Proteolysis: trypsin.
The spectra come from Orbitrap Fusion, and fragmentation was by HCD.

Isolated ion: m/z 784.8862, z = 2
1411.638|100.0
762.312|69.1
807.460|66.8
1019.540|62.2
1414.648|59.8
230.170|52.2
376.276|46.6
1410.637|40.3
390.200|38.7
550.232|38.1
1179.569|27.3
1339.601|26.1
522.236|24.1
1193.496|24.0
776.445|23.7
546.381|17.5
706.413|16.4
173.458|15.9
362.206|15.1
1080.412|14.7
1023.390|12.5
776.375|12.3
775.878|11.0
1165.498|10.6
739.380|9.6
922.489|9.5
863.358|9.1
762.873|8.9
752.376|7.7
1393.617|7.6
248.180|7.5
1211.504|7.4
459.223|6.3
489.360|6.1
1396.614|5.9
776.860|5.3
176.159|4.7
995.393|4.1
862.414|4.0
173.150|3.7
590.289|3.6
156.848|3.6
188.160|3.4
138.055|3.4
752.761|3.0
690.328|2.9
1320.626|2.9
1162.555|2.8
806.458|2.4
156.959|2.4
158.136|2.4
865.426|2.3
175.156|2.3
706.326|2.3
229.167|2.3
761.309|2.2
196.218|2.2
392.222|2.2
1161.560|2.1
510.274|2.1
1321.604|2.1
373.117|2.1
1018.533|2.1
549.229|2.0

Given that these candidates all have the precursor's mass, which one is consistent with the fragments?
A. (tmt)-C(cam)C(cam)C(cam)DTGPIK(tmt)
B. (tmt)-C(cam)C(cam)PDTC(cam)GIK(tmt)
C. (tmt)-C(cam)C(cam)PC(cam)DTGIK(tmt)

The answer is (tmt)-C(cam)C(cam)PDTC(cam)GIK(tmt), option B. Matched b and y ions stand at 10 for A, 17 for B and 13 for C.

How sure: 0.99
Ion assignments: 230.170 is cleaved tag, 362.206 is a1, 373.117 is C(cam)PD internal, 376.276 is y1, 390.200 is b1, 489.360 is y2, 510.274 is y7^2, 522.236 is a2, 546.381 is y3, 550.232 is b2, 590.289 is y8^2, 706.413 is y4, 762.312 is b4, 775.878 is precursor-H2O^2, 776.375 is precursor-NH3^2, 807.460 is y5, 863.358 is b5, 922.489 is y6, 995.393 is a6, 1019.540 is y7, 1023.390 is b6, 1080.412 is b7, 1161.560 is y8-H2O, 1162.555 is y8-H2O 13C, 1165.498 is a8, 1179.569 is y8, 1193.496 is b8